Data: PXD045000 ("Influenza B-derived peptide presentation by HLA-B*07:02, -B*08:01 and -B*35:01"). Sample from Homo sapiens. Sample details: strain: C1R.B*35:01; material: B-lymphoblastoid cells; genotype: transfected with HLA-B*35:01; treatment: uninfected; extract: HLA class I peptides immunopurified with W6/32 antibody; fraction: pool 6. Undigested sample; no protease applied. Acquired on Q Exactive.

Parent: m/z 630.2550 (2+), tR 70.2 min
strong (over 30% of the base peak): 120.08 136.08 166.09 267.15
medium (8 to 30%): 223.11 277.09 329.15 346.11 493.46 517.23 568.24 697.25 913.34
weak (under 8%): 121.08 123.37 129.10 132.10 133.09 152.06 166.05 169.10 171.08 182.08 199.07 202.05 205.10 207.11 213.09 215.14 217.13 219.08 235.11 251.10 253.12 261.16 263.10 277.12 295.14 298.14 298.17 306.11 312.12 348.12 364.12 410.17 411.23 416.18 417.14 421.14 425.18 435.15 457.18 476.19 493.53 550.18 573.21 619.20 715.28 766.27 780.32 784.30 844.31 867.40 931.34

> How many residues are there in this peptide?
Residues: 10.

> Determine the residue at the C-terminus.
F, phenylalanine.

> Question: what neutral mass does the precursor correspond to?
Computed: 1258.495 Da. Method: (m/z − 1.00728) × 2.

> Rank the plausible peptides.
FFDSAM(ox)ESYF
Estimated probability: 99%
Competing matches: none

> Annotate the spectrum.
136.08,imm(Y)
166.09,y1+
267.15,a2+
329.15,y2+
277.09,internal M(ox)E
568.24,b5+
346.11,internal M(ox)ES-H2O
913.34,b8-H2O+
697.25,b6-H2O+
844.31,b7+
421.14,internal DSAM(ox)
295.14,b2+
410.17,b3+
715.28,b6+
306.11,internal SAM(ox)
931.34,b8+
348.12,internal AM(ox)E
364.12,internal M(ox)ES
780.32,b7-CH4SO+
435.15,internal SAM(ox)E
416.18,y3+
235.11,internal FD-CO
263.10,internal FD